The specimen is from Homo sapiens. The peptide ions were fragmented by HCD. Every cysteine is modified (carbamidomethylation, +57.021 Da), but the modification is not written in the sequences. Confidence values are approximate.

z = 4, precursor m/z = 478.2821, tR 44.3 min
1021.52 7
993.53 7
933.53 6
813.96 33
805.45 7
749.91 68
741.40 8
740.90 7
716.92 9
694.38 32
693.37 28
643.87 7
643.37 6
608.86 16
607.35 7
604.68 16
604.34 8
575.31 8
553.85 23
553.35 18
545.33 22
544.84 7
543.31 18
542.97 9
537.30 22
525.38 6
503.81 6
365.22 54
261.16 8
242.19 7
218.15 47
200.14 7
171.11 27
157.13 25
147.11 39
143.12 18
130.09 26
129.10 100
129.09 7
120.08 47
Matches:
* (+42.01)-IKKLYRPFQSELFAK [90%]
PTMs: acetylation on the N-terminus | Calculated monoisotopic mass: 1909.0826 Da | Mass error: +8.7 ppm | Explained intensity: 71% | Protein: Mitogen-activated protein kinase 12 (MAPK12, P53778) | Residues: 55-69 | Protein's organism: Homo sapiens | Precursor neutral mass: 1909.099 Da | Order not shown by the fragments: I1-K2, Y5-F8
Annotation:
129.10	y1-H2O
749.91	y12++
365.22	y3
120.08	immonium F
218.15	y2
147.11	y1
813.96	y13++
694.38	y6
693.37	y11++
130.09	y1-NH3
608.86	b9++
542.97	y13+++
716.92	b11++
261.16	internal LF
741.40	y12-NH3++
607.35	y5
544.84	b8++
643.87	b10-NH3++
242.19	internal KL
805.45	y13-NH3++
740.90	y12-H2O++
200.14	y2-H2O
525.38	b4
643.37	b10-H2O++